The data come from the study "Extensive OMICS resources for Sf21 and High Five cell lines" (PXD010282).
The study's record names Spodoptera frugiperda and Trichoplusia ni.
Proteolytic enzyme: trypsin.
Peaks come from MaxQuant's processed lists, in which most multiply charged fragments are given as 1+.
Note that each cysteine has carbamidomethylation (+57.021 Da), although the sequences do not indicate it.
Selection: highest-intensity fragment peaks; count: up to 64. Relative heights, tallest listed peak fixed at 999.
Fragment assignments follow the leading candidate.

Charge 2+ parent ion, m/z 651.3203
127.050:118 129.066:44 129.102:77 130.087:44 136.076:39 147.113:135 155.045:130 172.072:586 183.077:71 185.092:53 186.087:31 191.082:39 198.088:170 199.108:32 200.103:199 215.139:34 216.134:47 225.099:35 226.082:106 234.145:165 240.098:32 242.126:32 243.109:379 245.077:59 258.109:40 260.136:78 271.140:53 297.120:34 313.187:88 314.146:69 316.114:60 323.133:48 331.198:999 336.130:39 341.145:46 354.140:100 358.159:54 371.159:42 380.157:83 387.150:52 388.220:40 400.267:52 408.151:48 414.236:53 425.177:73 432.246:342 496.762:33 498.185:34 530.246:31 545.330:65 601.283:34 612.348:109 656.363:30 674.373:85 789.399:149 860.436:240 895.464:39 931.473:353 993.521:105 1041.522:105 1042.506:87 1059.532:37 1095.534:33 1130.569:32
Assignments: 147.113 [y1 +K], 234.145 [y2 +S], 331.198 [y3 +P], 432.246 [y4 +T], 545.330 [y5 +I], 674.373 [y6 +E], 789.399 [y7 +D], 860.436 [y8 +A], 931.473 [y9 +A], 1059.532 [y10 +Q], 1130.569 [y11 +A], 172.072 [b2 +GN], 243.109 [b3 +A], 129.102 [y1-H2O], 130.087 [y1-NH3], 216.134 [y2-H2O], 313.187 [y3-H2O], 414.236 [y4-H2O], 656.363 [y6-H2O], 1041.522 [y10-H2O], 1042.506 [y10-NH3], 155.045 [b2-NH3], 225.099 [b3-H2O], 226.082 [b3-NH3], 354.140 [b4-NH3], 425.177 [b5-NH3], 185.092 [int(PS)], 186.087 [int(NA)], 199.108 [int(TP)], 200.103 [int(AQ)], 215.139 [int(IT)], 245.077 [int(DE)], 258.109 [int(AAD)], 271.140 [int(AQA)], 314.146 [int(NAQ)], 316.114 [int(ADE)], 358.159 [int(DEI)], 387.150 [int(AADE)]
Potential peptides: {"GNAQAADEITPSK": "99%"}
Molecular formula: C53H88N16O22
Theoretical neutral mass: 1300.6259 Da
Bonds covered: 11 of 12
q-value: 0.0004
Protein: Tyrosine--tRNA ligase (LOC126913064, A0A2H1V1Y3)
Position in protein: 349-361
Precursor neutral mass: 1300.626 Da
Residues the ladder does not order: G1-N2